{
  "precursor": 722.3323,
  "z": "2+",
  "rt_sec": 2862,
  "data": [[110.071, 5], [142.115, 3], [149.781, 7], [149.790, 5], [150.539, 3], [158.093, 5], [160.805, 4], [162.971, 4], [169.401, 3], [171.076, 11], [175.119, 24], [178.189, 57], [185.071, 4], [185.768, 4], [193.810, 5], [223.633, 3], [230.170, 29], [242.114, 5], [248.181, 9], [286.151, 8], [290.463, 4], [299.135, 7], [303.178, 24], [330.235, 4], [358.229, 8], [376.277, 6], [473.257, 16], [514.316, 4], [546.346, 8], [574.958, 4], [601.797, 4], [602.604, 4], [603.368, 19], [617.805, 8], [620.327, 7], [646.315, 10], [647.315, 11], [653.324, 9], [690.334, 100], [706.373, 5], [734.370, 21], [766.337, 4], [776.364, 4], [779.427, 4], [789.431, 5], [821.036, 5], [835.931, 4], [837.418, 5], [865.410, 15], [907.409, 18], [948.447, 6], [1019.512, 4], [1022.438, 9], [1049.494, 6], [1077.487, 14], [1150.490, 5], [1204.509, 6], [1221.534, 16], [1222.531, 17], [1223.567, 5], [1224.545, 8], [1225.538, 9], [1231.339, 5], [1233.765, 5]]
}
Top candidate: (tmt)-QDFNMM(ox)EQR 0.90; else (tmt)-QDFNM(ox)MEQR 0.05
Same sequence; the site is what is uncertain.
Modifications: a TMT 6/10/11-plex tag on the N-terminus and oxidation on M6; Molecular formula: C56[13C]4H95N16[15N]O20S2; Precursor mass error: +1.1 ppm; Matched intensity: 48%; Backbone bonds with an ion: 7 of 8; From protein: Gamma-adducin (ADD3, Q9UEY8); Residues: 47-55; Species: Homo sapiens
Explained peaks under the best match:
- y1-NH3, 158.093
- y1, 175.119
- whole tag, 230.170
- y2-NH3, 286.151
- y2, 303.178
- a1, 330.235
- b1, 358.229
- b2, 473.257
- b3, 620.327
- prec-CH4SO^2+, 690.334
- a4, 706.373
- b4, 734.370
- a5, 837.418
- b5, 865.410
- y7-CH4SO, 907.409
- b6-CH4SO, 948.447
- y8-CH4SO, 1022.438
- b7-CH4SO, 1077.487

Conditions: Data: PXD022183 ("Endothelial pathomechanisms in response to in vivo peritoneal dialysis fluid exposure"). The sample originates from Homo sapiens. Cleaved with trypsin. Data were collected with HCD fragmentation on Q Exactive.